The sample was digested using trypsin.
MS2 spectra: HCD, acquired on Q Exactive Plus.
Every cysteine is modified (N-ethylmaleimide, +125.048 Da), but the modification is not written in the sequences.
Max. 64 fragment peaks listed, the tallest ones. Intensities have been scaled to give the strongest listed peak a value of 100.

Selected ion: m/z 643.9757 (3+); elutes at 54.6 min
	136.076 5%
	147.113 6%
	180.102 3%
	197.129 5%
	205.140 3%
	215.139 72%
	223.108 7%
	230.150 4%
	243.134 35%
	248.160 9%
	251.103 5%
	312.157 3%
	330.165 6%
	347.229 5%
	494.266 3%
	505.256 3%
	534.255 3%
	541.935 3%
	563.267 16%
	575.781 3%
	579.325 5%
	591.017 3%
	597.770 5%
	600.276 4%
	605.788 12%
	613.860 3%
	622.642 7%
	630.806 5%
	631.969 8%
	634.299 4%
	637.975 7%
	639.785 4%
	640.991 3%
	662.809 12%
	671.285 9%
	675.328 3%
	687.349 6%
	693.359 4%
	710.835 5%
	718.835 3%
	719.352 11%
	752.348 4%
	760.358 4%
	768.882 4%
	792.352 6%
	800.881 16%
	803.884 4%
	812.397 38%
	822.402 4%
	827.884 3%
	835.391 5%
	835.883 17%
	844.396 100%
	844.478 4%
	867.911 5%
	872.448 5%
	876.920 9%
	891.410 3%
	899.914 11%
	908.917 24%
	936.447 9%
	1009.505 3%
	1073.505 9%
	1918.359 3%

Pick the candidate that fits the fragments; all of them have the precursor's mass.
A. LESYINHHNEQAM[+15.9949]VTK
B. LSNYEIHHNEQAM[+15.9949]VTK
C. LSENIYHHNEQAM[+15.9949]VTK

A
Matched b and y fragment ions: 18 for A, 12 for B and 14 for C.

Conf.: 99%
Ions assigned: 136.076 (Imm-Y); 147.113 (y1+); 215.139 (a2+); 223.108 (int. SY-CO); 230.150 (y2-H2O+); 243.134 (b2+); 248.160 (y2+); 251.103 (int. SY); 312.157 (b3-H2O+); 330.165 (b3+); 347.229 (y3+); 494.266 (y4+); 534.255 (y13+++); 563.267 (y14+++); 605.788 (y10++); 622.642 (precursor-CH4SO+++); 630.806 (y11-CH4SO++); 637.975 (precursor-H2O+++); 662.809 (y11++); 687.349 (y12-CH4SO++); 693.359 (y6+); 710.835 (y12-NH3++); 718.835 (b12++); 719.352 (y12++); 768.882 (y13-CH4SO++); 792.352 (b13++); 800.881 (y13++); 812.397 (y14-CH4SO++); 822.402 (y7+); 835.391 (y14-H2O++); 835.883 (y14-NH3++); 844.396 (y14++); 872.448 (y8-CH4SO+); 876.920 (y15-CH4SO++); 899.914 (y15-H2O++); 908.917 (y15++); 936.447 (y8+); 1009.505 (y9-CH4SO+); 1073.505 (y9+)